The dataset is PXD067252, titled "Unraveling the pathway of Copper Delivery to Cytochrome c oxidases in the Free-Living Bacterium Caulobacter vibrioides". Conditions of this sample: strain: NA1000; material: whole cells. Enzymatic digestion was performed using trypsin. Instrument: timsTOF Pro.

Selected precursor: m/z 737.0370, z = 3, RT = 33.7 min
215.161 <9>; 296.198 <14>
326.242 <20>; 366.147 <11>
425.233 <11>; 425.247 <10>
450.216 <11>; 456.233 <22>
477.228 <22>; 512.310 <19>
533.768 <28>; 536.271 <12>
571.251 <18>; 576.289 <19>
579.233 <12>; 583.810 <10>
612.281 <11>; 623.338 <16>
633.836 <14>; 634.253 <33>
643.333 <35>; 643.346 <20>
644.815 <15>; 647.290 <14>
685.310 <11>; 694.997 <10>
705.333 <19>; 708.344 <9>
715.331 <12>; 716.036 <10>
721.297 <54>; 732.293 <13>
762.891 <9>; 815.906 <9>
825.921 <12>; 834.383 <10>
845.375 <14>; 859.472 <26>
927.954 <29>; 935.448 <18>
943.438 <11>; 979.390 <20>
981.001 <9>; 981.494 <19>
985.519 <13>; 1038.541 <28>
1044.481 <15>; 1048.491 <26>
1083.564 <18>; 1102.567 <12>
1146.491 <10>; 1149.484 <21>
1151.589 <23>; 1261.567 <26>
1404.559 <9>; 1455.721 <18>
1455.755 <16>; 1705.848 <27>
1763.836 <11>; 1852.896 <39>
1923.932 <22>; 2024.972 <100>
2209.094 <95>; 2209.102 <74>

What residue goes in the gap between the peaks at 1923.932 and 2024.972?
The gap is 101.040, which matches threonine (T), residue mass 101.048.

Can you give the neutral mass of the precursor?
Neutral mass = 3 × (m/z − 1.00728) = 2208.089 Da.

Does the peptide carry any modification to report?
Yes, the peptide carries oxidation on M5 and carbamidomethylation on C16.

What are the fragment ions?
y4+	456.233
y5+	571.251
y6++	366.147
y8+	943.438
y9+	1044.481
y16+	1705.848
y17+	1852.896
y18+	1923.932
y19+	2024.972
y20++	1048.491
b8+	715.331
b10++	477.228
b11++	533.768
b13++	633.836
y15-H2O++	815.906
b9-H2O+	834.383
b10-H2O+	935.448

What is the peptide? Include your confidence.
LATAM[Oxidation]GPGHTIVTVLC[Carbamidomethyl]DHGSR
Confidence: 0.99

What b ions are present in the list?
b8, b10, b11 and b13.

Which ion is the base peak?
What appears at m/z 2024.972 is y19+, namely the last 19 residues (TAMGPGHTIVTVLCDHGSR), charge 1+.